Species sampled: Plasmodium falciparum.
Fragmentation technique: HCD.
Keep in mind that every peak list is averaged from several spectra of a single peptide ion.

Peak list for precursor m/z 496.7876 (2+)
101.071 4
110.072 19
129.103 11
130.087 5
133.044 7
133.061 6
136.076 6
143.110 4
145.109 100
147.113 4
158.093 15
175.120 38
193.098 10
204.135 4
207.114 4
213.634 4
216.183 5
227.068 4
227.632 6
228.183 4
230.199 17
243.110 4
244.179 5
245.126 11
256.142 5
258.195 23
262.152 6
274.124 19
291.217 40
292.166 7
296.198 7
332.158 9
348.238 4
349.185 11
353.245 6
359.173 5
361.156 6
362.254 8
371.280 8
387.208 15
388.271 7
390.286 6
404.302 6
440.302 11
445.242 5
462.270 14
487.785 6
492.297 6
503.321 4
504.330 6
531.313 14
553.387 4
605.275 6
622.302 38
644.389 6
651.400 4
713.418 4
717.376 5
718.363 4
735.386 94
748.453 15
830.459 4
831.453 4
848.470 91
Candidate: [+144.1021]-ILC[+57.0215]LSSR
ID confidence: firm, 99%
Close rivals: none in contention
Molecular formula: C39[13C]3H77N12[15N]O12S
Monoisotopic mass: 991.5606 Da
Explained intensity: 58%
Bond coverage: 6 of 6
Residues whose order the peaks leave open: none
Fragment matches: 133.044 imm C(cam); 145.109 whole tag; 158.093 y1-NH3; 175.120 y1; 230.199 a1; 245.126 y2-NH3; 258.195 b1; 262.152 y2; 274.124 int. LC[+57.0215]; 332.158 y3-NH3; 349.185 y3; 361.156 int. C[+57.0215]LS; 371.280 b2; 387.208 int. LC[+57.0215]L; 445.242 y4-NH3; 462.270 y4; 487.785 p-H2O++; 503.321 a3; 531.313 b3; 605.275 y5-NH3; 622.302 y5; 644.389 b4; 713.418 b5-H2O; 717.376 y6-H2O; 718.363 y6-NH3; 735.386 y6